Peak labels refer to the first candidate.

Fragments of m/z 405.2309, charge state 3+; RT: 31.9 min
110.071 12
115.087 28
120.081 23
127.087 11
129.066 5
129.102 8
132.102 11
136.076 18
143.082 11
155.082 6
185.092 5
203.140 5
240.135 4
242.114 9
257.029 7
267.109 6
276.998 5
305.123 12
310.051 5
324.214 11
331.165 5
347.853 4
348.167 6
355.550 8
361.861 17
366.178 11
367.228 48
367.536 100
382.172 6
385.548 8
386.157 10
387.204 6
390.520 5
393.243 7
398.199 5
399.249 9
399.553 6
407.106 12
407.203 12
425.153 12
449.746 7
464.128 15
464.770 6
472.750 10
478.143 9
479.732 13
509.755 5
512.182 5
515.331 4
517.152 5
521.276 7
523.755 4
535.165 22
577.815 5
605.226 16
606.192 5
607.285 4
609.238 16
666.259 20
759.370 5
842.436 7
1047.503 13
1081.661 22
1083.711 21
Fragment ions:
ion	m/z
y1	132.102
b6-H2O²⁺	398.199
parent-NH3³⁺	399.553
b6²⁺	407.203
y7²⁺	464.770
y4	515.331
Candidate: RERQENLRL
Chance of being right: 0.90
Mods: none; Calculated monoisotopic mass: 1212.6687 Da; Source protein: PRKC apoptosis WT1 regulator protein (PAWR, Q96IZ0); Position in protein: 281-289; Species: Homo sapiens; Observed mass: 1212.671 Da

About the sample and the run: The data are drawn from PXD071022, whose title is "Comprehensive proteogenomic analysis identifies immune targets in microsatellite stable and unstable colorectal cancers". Organism(s): Homo sapiens. Sample details: material: primary tumor tissue (large intestine); clinical group: colorectal adenocarcinoma; extract: HLA class I peptides (W6/32 immunoprecipitation). The peptides were analyzed without enzymatic digestion. Tandem mass spectra were obtained on Orbitrap Ascend.